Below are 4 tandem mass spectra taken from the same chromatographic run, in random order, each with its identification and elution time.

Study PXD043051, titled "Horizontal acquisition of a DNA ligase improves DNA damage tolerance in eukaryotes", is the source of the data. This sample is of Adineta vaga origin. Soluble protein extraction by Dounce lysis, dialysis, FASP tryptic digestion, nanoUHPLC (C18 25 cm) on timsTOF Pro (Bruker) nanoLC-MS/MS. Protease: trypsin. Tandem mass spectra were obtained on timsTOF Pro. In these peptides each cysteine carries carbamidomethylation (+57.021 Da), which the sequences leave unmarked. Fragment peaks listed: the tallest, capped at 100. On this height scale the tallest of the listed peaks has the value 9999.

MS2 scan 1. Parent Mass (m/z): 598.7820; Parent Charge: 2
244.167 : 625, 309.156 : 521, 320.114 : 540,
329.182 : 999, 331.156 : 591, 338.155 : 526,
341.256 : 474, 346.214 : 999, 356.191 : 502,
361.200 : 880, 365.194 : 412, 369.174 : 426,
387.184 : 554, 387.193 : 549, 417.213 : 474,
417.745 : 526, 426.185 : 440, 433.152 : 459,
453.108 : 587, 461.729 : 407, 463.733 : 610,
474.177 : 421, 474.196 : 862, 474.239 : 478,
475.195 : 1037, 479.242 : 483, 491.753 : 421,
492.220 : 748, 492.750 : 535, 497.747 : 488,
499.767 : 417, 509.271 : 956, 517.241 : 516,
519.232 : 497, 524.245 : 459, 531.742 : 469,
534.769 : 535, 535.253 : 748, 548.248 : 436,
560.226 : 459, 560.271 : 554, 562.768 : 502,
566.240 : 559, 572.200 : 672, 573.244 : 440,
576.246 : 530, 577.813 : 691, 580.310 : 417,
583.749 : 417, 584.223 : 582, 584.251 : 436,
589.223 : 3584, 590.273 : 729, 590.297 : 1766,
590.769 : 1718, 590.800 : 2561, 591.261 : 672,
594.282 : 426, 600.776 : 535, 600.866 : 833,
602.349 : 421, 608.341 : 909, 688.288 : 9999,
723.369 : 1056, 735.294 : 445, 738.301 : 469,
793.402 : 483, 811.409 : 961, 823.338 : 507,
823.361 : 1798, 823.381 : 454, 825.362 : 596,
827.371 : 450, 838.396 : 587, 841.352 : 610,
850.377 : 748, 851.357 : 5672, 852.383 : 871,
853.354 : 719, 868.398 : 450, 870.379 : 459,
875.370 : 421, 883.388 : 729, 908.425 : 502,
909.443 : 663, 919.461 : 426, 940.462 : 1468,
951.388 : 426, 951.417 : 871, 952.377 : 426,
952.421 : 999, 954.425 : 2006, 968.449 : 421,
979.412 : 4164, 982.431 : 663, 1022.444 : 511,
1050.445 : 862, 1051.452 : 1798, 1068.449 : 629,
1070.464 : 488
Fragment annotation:
y3 +QAK: 346.214
y4 +Y: 509.271
y5 +V: 608.341
y6 +D: 723.369
y7 +D: 838.396
b4: 474.196
b5 +D: 589.223
b6 +V: 688.288
b7 +Y: 851.357
b7++: 426.185
b8 +Q: 979.412
b9 +A: 1050.445
y3-NH3: 329.182
b5-NH3: 572.200
a7: 823.361
a8: 951.417
parent-NH3++: 590.273
a8 13C: 952.421
Peptide: SRDDDVYQAK
Assignment confidence: 0.99
Eluted at 7.7 min

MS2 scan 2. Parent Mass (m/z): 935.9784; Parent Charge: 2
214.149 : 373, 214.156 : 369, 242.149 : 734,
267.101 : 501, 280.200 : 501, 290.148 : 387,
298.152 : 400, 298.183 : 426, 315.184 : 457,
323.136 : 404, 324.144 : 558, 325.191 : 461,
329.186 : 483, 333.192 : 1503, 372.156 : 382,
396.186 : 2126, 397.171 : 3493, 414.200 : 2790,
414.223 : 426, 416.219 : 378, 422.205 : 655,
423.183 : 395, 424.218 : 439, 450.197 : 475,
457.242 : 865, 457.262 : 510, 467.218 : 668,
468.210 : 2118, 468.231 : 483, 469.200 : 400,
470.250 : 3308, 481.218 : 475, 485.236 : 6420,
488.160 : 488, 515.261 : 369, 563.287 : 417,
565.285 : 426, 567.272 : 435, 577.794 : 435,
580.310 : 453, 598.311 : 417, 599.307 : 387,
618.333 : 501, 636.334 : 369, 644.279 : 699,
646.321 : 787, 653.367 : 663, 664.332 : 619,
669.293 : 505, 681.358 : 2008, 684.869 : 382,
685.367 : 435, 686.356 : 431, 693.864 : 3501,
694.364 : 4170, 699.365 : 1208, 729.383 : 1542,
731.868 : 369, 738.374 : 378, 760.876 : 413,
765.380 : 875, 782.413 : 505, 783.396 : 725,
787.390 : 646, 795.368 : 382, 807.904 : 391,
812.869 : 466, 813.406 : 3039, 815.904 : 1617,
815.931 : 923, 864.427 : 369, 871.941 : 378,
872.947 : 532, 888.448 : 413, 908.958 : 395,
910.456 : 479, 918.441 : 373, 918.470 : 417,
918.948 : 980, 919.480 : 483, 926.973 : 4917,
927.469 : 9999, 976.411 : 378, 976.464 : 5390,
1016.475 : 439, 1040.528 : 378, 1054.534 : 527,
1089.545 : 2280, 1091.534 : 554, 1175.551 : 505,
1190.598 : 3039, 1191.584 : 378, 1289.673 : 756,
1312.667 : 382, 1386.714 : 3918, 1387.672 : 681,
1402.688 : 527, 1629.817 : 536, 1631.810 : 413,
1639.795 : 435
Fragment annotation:
y2 +WK: 333.192
y3 +H: 470.250
y4 +Q: 598.311
y5 +T: 699.365
y6 +N: 813.406
y7 +Y: 976.464
y8 +I: 1089.545
y9 +T: 1190.598
y10 +V: 1289.673
y11 +P: 1386.714
y11++: 693.864
y12++ +A: 729.383
y14 +GD: 1629.817
y15++ +I: 871.941
b2 +QI: 242.149
b4 +GD: 414.200
b5 +A: 485.236
b7 +PV: 681.358
b8 +T: 782.413
y2-H2O: 315.184
y10-H2O++: 636.334
y11-H2O++: 684.869
b4-H2O: 396.186
b4-NH3: 397.171
b5-H2O: 467.218
b5-NH3: 468.210
b7-NH3: 664.332
b8-NH3: 765.380
b10-H2O: 1040.528
b14-H2O++: 760.876
a2: 214.156
a5: 457.242
a7: 653.367
parent-H2O++: 926.973
parent-NH3++: 927.469
internal HW: 324.144
internal NTQH: 481.218
y11-H2O++ 13C: 685.367
y11++ 13C: 694.364
Peptide: QIGDAPVTIYNTQHWK
Assignment confidence: 0.99
Eluted at 48.3 min

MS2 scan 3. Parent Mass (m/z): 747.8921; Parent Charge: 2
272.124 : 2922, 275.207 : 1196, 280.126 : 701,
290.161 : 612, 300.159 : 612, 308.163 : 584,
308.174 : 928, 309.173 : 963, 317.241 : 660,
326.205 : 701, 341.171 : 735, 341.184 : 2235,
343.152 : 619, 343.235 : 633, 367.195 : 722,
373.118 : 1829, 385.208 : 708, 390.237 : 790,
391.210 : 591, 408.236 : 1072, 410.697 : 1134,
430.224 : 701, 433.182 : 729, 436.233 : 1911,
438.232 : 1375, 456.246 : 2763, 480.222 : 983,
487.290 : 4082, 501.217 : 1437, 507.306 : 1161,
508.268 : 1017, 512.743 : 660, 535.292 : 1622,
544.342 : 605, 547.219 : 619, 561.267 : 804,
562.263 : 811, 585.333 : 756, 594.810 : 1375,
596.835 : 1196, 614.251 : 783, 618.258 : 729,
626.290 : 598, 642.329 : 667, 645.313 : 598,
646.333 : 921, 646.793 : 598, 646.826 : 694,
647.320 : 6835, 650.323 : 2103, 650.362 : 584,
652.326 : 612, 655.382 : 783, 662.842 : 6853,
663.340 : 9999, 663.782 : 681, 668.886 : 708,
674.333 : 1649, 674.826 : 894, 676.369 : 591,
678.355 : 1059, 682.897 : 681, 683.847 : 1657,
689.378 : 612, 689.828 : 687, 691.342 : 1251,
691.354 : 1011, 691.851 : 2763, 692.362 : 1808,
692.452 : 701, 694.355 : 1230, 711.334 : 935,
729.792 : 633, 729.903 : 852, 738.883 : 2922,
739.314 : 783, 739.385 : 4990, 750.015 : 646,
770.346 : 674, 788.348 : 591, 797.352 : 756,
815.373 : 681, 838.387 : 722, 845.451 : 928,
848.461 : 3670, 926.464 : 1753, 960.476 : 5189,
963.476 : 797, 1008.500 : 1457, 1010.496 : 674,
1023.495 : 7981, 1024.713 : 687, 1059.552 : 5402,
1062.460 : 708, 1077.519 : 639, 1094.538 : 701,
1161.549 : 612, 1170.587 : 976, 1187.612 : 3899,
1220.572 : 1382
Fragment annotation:
y2 +KK: 275.207
y3 +D: 390.237
y4 +P: 487.290
y5 +C: 647.320
y7 +VV: 845.451
y8 +D: 960.476
y9 +V: 1059.552
y10 +Q: 1187.612
y11++ +H: 662.842
y12++ +G: 691.354
b3 +IGH: 308.174
b4 +Q: 436.233
b5 +V: 535.292
b6 +D: 650.323
b8 +VV: 848.461
b9 +C: 1008.500
b11 +PD: 1220.572
b12++ +K: 674.826
y10-NH3: 1170.587
b3-H2O: 290.161
a4: 408.236
a5: 507.306
parent-H2O++: 738.883
parent-NH3++: 739.385
internal PDK: 341.184
internal CPD: 373.118
internal HQVD: 480.222
internal CPDK: 501.217
y11++ 13C: 663.340
Peptide: IGHQVDVVCPDKK
Assignment confidence: 0.99
Eluted at 14.1 min

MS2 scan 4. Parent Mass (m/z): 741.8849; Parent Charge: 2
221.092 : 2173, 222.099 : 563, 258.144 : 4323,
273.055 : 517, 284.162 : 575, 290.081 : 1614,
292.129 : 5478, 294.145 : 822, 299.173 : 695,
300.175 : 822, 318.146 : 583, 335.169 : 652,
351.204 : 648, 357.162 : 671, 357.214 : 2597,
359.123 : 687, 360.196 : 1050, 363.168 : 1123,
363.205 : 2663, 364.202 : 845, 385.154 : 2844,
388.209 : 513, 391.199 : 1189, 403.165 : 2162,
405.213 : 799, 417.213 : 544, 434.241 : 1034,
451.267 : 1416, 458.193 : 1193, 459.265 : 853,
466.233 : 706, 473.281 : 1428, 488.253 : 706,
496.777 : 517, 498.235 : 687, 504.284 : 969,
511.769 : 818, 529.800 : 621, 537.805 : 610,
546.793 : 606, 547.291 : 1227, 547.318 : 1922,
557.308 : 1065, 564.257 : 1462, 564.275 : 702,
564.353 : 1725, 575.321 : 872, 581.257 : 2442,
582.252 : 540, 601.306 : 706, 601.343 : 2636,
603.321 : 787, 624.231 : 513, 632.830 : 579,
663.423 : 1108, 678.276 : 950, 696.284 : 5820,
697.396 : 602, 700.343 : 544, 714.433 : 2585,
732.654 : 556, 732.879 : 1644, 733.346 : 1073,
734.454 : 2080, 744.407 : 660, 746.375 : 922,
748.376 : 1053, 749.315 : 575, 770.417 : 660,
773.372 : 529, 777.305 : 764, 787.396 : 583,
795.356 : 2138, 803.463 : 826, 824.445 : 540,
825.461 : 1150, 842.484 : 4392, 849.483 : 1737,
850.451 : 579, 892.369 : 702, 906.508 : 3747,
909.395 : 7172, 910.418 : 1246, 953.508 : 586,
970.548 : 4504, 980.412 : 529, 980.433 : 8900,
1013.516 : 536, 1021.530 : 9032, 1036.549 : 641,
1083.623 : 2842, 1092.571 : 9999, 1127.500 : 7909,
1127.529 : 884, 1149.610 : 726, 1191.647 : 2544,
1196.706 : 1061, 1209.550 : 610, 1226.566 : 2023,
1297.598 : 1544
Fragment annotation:
y3 +YLR: 451.267
y4 +L: 564.353
y5 +V: 663.423
y6 +A: 734.454
y7 +D: 849.483
y8 +G: 906.508
y9 +N[+0.9840]: 1021.530
y10 +A: 1092.571
y10++: 546.793
y11 +V: 1191.647
b2 +YG: 221.092
b3 +A: 292.129
b4 +V: 391.199
b8: 749.315
y3-NH3: 434.241
y4-NH3: 547.318
a4: 363.205
parent-H2O++: 732.879
internal GAVA: 299.173
internal AN[+0.9840]GD: 359.123
Peptide: YGAVAN[+0.9840]GDAVLYLR
Assignment confidence: 0.99
Eluted at 62.2 min